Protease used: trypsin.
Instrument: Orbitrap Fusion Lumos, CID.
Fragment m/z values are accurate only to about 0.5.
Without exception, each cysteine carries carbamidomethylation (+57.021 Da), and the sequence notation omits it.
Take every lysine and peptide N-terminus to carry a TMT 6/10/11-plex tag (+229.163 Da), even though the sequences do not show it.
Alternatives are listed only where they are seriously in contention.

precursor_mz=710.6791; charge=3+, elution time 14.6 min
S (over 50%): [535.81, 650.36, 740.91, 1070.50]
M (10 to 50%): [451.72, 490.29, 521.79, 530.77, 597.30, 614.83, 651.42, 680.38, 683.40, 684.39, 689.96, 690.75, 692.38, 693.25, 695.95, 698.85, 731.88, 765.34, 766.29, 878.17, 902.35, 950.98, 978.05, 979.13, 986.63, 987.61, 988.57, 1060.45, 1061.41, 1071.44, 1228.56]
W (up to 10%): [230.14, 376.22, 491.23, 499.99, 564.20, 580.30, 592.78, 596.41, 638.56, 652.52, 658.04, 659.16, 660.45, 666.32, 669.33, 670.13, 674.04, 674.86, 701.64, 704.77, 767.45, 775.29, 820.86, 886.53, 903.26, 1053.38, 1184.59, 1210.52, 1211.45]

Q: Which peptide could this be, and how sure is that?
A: PRNPCTDGTHDCNK
Match probability: 0.99
Not ruled out: none close

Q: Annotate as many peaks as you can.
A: 376.22 (y1); 451.72 (y5²⁺); 490.29 (y2); 491.23 (y2 13C); 521.79 (y7-H2O²⁺); 530.77 (y7²⁺); 535.81 (b7²⁺); 564.20 (b8²⁺); 580.30 (b3-NH3); 597.30 (b3); 614.83 (b9²⁺); 650.36 (y3); 651.42 (y3 13C); 683.40 (b10²⁺); 704.77 (p-H2O³⁺); 731.88 (b11-H2O²⁺); 740.91 (b11²⁺); 765.34 (y4); 766.29 (y4 13C); 820.86 (b12²⁺); 878.17 (b13²⁺); 902.35 (y5 or y13²⁺); 1060.45 (y7); 1061.41 (y7 13C); 1070.50 (b7); 1071.44 (b7 13C); 1210.52 (b9-H2O); 1228.56 (b9)

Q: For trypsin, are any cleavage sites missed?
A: 1, on the C-terminal side of R2.

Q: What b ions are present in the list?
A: b3, b7, b8, b9, b10, b11, b12 and b13.

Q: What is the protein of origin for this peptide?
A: Thrombospondin-1 (Thbs1, P35441), residues 646 to 659.

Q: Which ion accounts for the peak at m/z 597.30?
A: Assignment for m/z 597.30: b3, i.e. the first 3 residues (PRN), charge 1+.